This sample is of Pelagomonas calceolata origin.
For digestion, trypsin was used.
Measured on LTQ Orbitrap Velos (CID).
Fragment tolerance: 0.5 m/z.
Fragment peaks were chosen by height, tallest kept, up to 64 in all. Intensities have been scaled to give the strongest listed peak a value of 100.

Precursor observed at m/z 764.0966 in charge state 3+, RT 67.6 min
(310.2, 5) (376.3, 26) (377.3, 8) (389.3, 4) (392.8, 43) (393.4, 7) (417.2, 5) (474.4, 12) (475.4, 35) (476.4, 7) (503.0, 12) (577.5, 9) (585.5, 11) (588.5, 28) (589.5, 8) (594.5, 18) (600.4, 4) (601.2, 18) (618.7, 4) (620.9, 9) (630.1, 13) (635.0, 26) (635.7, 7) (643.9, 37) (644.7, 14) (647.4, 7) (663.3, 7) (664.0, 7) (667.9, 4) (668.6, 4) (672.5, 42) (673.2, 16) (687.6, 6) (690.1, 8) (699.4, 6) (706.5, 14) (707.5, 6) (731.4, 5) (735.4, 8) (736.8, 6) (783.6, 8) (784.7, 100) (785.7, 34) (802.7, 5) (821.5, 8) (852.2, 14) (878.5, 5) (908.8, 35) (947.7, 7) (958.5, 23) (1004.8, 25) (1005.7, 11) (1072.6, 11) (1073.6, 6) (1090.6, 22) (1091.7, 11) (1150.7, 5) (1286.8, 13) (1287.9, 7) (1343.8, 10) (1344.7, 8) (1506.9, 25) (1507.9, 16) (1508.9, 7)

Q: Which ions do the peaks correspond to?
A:
376.3 → y1+ +K(+229.16)
475.4 → y2+ +V
588.5 → y3+ +I
687.6 → y4+ +V
784.7 → y5+ +P
392.8 → y5++
947.7 → y6+ +Y
474.4 → y6++
1004.8 → y7+ +G
503.0 → y7++
601.2 → y9++ +PV
735.4 → y12++ +GPD
577.5 → b3+ +(+229.16)-SFI
706.5 → b4+ +E
821.5 → b5+ +D
878.5 → b6+ +G
1090.6 → b8+ +PD
594.5 → b9++ +P
1286.8 → b10+ +V
643.9 → b10++
1343.8 → b11+ +G
672.5 → b11++
1506.9 → b12+ +Y
802.7 → b13++ +P
852.2 → b14++ +V
908.8 → b15++ +I
958.5 → b16++ +V
1072.6 → b8-H2O+
585.5 → b9-H2O++
635.0 → b10-H2O++
663.3 → b11-H2O++
377.3 → y1+ isotope
476.4 → y2+ isotope
589.5 → y3+ isotope
707.5 → b4+ isotope
785.7 → y5+ isotope
1005.7 → y7+ isotope
1073.6 → b8-H2O+ isotope
1091.7 → b8+ isotope
1287.9 → b10+ isotope
1344.7 → b11+ isotope
1507.9 → b12+ isotope

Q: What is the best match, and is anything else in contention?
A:
1. (+229.16)-SFIEDGPDPVGYPVIVK(+229.16) - near certain, 99%

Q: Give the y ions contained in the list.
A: y1, y2, y3, y4, y5, y6, y7, y9 and y12.

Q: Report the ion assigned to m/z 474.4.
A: The peak at m/z 474.4 comes from y6++, that is, the last 6 residues (YPVIVK), charge 2+.